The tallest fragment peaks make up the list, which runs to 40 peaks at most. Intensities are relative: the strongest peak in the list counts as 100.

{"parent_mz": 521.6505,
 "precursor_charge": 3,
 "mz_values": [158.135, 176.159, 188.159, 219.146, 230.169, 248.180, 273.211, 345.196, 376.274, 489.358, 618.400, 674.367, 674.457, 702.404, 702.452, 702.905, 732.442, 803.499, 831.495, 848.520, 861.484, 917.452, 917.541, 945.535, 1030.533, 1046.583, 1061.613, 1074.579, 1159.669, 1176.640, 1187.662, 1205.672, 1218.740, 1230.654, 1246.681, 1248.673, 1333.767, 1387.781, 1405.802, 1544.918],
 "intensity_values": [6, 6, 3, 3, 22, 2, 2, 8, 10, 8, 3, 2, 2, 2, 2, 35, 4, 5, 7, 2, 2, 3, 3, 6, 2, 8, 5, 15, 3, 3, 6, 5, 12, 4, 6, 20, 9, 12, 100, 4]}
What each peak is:
230.169 → intact tag
345.196 → b1
376.274 → y1
489.358 → y2
618.400 → y3
674.457 → a2
702.452 → b2
732.442 → y4
803.499 → a3
831.495 → b3
861.484 → y5
917.541 → a4
945.535 → b4
1046.583 → a5
1074.579 → b5
1159.669 → a6
1187.662 → b6
1218.740 → y6
Candidates, best first: {"(+229.16)-DK(+229.16)ENELK(+229.16)": "99%"}
Precursor error: +0.8 ppm
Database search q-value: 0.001
Source protein: Septin (NEMVEDRAFT_v1g169560, A7SE59)
Position in protein: 354-360
Taxon: Nematostella vectensis
Neutral mass: 1561.930 Da

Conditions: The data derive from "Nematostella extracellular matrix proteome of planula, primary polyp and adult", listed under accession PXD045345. organism=Nematostella vectensis. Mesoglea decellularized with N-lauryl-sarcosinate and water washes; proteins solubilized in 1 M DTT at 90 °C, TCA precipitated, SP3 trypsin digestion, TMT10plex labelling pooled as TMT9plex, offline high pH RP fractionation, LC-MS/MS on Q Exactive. Recorded for this sample: material: decellularized mesoglea (extracellular matrix). Digestion of the proteins employed trypsin. Mass spectrometer used: Q Exactive.